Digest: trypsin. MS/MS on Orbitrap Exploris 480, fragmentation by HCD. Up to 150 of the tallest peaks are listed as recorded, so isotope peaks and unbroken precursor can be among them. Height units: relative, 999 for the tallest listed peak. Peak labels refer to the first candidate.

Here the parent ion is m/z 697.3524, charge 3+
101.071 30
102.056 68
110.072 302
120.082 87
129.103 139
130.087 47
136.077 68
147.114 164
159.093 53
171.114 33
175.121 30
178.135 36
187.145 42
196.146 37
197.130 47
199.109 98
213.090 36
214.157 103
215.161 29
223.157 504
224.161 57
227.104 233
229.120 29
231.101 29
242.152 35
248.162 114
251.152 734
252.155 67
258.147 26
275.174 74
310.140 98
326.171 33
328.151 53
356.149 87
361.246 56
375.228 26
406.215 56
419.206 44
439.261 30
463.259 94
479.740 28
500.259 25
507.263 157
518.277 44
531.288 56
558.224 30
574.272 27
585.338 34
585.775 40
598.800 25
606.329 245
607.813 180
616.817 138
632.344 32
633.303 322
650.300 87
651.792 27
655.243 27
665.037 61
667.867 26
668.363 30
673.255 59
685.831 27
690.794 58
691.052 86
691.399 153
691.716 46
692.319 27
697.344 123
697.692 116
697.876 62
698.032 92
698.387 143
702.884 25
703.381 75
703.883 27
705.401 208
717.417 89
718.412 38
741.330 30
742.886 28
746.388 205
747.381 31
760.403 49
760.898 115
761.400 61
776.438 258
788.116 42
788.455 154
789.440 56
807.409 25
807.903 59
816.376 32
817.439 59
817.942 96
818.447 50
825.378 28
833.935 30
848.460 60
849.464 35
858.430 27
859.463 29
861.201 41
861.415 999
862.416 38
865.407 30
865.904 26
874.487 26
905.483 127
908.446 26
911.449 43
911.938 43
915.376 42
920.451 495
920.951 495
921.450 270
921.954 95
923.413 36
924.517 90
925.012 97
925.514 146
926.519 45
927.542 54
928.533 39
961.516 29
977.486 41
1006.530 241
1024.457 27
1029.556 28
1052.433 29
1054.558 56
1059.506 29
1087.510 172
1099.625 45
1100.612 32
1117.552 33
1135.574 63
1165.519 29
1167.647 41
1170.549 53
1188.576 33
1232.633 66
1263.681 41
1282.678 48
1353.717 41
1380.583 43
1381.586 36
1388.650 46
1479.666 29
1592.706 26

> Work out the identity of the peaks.
102.056 is immonium E, 110.072 is immonium H, 129.103 is y1-18, 130.087 is y1-17, 147.114 is y1, 223.157 is a2, 224.161 is a2 iso1, 248.162 is y2, 251.152 is b2, 252.155 is b2 iso1, 356.149 is int. PEE, 361.246 is y3, 463.259 is y9^2, 558.224 is int. PEEMA, 651.792 is b11^2, 668.363 is y13-18^2, 673.255 is int. PEEMAD, 717.417 is y7, 742.886 is y14^2, 788.455 is y8, 807.409 is y15^2, 865.407 is b16^2, 865.904 is b16^2 iso1, 911.449 is y17-18^2, 911.938 is y17-17^2, 920.451 is y17^2, 920.951 is y17^2 iso1, 921.450 is y17^2 iso2, 921.954 is y17^2 iso3, 925.514 is y9, 926.519 is y9 iso1, 1054.558 is y10, 1165.519 is b10, 1167.647 is y11, 1282.678 is y12, 1353.717 is y13

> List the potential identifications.
HLPEEMADLEHAGAEVLTK [0.99]
Likely co-fragmented peptide: RFDVDIDPETEAVVTMGAK, charge 3, m/z 698.35; its peaks: 275.174 is y3, 406.215 is y4, 419.206 is b3, 507.263 is y5, 518.277 is b4, 606.329 is y6, 633.303 is b5, 705.401 is y7, 746.388 is b6, 776.438 is y8, 861.415 is b7, 905.483 is y9, 1006.530 is y10, 1087.510 is b9, 1135.574 is y11, 1232.633 is y12, 1388.650 is b12